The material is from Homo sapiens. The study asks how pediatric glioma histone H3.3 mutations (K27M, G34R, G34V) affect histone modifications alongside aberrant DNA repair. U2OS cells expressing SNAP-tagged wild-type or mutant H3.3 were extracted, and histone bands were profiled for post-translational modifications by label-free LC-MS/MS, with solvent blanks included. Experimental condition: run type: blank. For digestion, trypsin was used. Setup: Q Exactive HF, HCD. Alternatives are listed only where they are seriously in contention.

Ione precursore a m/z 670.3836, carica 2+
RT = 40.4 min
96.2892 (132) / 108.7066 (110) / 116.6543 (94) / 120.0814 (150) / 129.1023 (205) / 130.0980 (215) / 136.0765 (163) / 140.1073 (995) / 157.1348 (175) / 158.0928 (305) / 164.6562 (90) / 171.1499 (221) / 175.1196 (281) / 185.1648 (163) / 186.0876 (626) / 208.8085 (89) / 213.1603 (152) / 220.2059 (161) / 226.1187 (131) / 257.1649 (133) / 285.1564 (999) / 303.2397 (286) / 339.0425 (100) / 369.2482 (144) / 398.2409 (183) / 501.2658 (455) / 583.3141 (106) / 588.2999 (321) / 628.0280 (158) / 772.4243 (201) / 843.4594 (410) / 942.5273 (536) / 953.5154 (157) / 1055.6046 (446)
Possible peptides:
- NAVIVAK[+56.0262]SPDAAK: 0.90
Mods: propionylation on K7 | Molecular formula: C59H102N16O19 | Explained intensity: 55% | Bonds covered: 7 of 12 | Protein: Phosphoribosyl pyrophosphate synthase-associated protein 1 (PRPSAP1, Q14558) | Protein positions: 170-182 | Protein's organism: Homo sapiens | Observed mass: 1338.753 Da
Assigned peaks:
96.2892 (132) [n/a] / 108.7066 (110) [n/a] / 116.6543 (94) [n/a] / 120.0814 (150) [n/a] / 129.1023 (205) [y1-H2O] / 130.0980 (215) [n/a] / 136.0765 (163) [n/a] / 140.1073 (995) [n/a] / 157.1348 (175) [n/a] / 158.0928 (305) [a2] / 164.6562 (90) [n/a] / 171.1499 (221) [n/a] / 175.1196 (281) [n/a] / 185.1648 (163) [int VI-CO] / 186.0876 (626) [b2] / 208.8085 (89) [n/a] / 213.1603 (152) [int VI] / 220.2059 (161) [n/a] / 226.1187 (131) [n/a] / 257.1649 (133) [n/a] / 285.1564 (999) [b3] / 303.2397 (286) [n/a] / 339.0425 (100) [n/a] / 369.2482 (144) [n/a] / 398.2409 (183) [b4] / 501.2658 (455) [y5] / 583.3141 (106) [n/a] / 588.2999 (321) [y6] / 628.0280 (158) [n/a] / 772.4243 (201) [y7] / 843.4594 (410) [y8] / 942.5273 (536) [y9] / 953.5154 (157) [n/a] / 1055.6046 (446) [y10]